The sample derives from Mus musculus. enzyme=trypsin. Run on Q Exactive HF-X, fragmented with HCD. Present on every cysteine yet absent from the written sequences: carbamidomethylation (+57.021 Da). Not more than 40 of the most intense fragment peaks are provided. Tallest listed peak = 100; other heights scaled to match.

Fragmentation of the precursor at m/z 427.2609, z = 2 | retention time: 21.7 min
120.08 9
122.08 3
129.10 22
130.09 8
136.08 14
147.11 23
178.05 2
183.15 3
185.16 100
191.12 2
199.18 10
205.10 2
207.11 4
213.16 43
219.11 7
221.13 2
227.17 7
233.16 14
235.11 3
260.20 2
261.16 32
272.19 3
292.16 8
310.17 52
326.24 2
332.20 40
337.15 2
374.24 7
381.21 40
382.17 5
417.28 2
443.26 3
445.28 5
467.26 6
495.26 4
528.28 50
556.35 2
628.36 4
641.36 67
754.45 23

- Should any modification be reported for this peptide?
  None to report.

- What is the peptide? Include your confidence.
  {"VLIFAYK": 0.99}

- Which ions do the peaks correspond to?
  147.11 is y1, 310.17 is y2, 381.21 is y3, 528.28 is y4, 641.36 is y5, 754.45 is y6, 213.16 is b2, 326.24 is b3, 129.10 is y1-H2O, 130.09 is y1-NH3, 292.16 is y2-H2O, 185.16 is a2, 191.12 is int FA-CO, 199.18 is int LI-CO, 207.11 is int AY-CO, 219.11 is int FA, 227.17 is int LI, 233.16 is int IF-CO, 235.11 is int AY, 261.16 is int IF, 332.20 is int IFA, 374.24 is int LIF, 382.17 is int FAY, 445.28 is int LIFA, 495.26 is int IFAY, 120.08 is immonium F, 136.08 is immonium Y